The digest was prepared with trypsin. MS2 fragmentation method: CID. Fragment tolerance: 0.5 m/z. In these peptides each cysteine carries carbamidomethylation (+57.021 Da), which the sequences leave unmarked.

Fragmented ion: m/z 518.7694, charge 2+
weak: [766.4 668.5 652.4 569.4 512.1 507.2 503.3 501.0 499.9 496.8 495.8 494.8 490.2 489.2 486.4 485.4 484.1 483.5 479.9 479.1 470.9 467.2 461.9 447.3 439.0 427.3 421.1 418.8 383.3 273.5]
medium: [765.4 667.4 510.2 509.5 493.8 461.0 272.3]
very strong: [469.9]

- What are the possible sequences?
  LSALGRS[+79.9663]PR (very likely)

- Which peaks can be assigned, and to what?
  * 652.4 = y5
* 418.8 = y7^2
* 421.1 = y3-H2O
* 272.3 = y2 or b3
* 667.4 = y6-H3PO4 or b7-H3PO4
* 765.4 = y6 or b7
* 469.9 = precursor-H3PO4^2
* 509.5 = precursor-H2O^2

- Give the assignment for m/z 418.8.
  m/z 418.8 is labelled y7^2, which refers to the last 7 residues (ALGRSPR), charge 2+.

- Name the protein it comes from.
  Striated muscle-specific serine/threonine-protein kinase (Speg, Q62407), residues 388 to 396.